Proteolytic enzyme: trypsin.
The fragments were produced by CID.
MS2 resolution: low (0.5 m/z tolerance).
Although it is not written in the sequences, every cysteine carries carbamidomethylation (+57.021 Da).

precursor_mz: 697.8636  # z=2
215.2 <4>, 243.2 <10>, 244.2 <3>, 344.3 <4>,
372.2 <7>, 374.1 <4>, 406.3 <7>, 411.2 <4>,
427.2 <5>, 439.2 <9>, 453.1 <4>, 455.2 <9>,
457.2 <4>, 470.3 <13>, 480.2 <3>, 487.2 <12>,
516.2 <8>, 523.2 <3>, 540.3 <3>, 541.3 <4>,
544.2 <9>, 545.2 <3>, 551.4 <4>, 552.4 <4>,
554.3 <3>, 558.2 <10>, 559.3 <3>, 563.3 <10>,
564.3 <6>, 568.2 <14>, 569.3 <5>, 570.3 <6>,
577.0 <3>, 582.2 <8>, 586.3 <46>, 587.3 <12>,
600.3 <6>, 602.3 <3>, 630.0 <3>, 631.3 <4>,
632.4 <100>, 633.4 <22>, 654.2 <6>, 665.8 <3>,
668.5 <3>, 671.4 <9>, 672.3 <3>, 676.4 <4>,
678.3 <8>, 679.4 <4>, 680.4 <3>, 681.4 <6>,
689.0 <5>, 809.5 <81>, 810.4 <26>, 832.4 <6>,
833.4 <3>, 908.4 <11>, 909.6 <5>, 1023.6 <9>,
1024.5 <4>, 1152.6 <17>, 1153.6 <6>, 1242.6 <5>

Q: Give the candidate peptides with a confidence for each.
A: LEEDVLPEM[Oxidation]GIK[Label:13C(6)] (confidence 0.95)

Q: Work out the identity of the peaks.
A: y11-18^2+ 632.4, y7 809.5, b5 586.3, y7 13C 810.4, y10 1152.6, b5-18 568.2, y4 470.3, b5 13C 587.3, b4 487.2, y8 908.4, b2 243.2, a5 558.2, y9 1023.6, y8^2+ 455.2, a6 671.4, y6-18 678.3, b3 372.2, b6-18 681.4, y10 13C 1153.6, y8 13C 909.6, prec-18^2+ 689.0, b11 1242.6, a3 344.3, a2 215.2, y9 13C 1024.5, y10^2+ 577.0

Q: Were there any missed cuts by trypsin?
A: None.

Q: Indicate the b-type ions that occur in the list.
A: b2, b3, b4, b5 and b11.